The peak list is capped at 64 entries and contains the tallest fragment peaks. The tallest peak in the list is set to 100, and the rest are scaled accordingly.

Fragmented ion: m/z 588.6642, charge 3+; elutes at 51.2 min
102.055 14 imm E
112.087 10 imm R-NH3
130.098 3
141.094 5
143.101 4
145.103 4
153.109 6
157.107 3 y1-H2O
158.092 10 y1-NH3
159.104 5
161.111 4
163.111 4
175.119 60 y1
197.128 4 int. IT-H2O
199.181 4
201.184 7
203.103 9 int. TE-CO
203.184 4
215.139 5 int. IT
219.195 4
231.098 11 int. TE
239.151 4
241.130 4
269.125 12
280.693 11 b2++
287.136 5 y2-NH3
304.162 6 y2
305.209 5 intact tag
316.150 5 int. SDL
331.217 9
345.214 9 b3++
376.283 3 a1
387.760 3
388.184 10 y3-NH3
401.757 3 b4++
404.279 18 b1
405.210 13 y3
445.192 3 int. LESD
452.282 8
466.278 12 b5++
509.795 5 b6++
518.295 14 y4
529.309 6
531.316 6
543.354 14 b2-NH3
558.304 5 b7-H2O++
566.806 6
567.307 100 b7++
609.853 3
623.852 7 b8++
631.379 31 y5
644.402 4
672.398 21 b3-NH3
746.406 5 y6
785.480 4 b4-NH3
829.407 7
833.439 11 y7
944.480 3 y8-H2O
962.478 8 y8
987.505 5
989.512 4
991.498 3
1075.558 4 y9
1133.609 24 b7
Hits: {"[+304.2054]-VRELESDLITER": "confident"}
Mods: an iTRAQ 8-plex tag on the N-terminus
Formula: C68[13C]7H130N21[15N]O26
Calculated mass: 1762.9732 Da
Precursor mass error: -1.4 ppm
Intensity explained: 78%
Backbone bonds with an ion: 11 of 11
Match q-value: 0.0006
From protein: Golgin subfamily A member 4 (Golga4, Q5U4E6)

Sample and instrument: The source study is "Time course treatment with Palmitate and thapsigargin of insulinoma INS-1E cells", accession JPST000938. Species of origin: Rattus rattus. Rat INS-1E insulinoma cells were treated with palmitate or thapsigargin over a time course (0, 4, 16, 24 h) in biological duplicate, each set labelled with iTRAQ 8-plex. The study maps the beta-cell proteome response to lipotoxicity and ER stress. The sample: material: INS-1E insulinoma cells; strain: INS-1E. The digestion used trypsin. The measurements used LTQ Orbitrap Velos as the mass spectrometer and HCD for fragmentation.